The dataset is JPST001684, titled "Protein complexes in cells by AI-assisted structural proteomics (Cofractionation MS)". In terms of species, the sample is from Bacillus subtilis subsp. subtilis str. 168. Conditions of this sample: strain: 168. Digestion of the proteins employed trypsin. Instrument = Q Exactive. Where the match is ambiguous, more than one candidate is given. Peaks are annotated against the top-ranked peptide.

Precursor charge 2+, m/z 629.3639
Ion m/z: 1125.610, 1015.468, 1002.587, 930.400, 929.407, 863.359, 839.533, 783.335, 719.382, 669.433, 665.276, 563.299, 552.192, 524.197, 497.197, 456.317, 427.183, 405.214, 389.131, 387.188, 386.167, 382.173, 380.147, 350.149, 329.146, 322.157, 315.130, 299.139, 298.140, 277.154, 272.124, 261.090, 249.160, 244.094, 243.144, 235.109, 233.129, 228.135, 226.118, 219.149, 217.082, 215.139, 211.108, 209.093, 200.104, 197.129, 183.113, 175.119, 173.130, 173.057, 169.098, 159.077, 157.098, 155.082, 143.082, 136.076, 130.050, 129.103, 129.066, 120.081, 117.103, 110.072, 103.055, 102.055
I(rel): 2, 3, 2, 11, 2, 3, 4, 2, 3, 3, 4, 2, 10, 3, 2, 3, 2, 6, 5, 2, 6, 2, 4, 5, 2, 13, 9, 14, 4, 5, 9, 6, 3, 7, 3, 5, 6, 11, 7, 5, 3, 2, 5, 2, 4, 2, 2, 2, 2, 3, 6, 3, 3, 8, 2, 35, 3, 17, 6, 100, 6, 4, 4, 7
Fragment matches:
y4 456.32
y7 +AAA 669.43
y9 +GL 839.53
y10 +Y 1002.59
b2 +GT 159.08
y1-H2O 129.10
a3 228.14
imm Y 136.08
Likeliest peptide: GTPYGLAAAPVLK (0.90)
Mods: none
Formula: C59H96N14O16
Precursor mass error: +0.3 ppm
Matched intensity: 18%
Cleavages seen: 5 of 12
From protein: Probable galactarate dehydratase (L-threo-forming) (garD, P42240)
Measured neutral mass: 1256.713 Da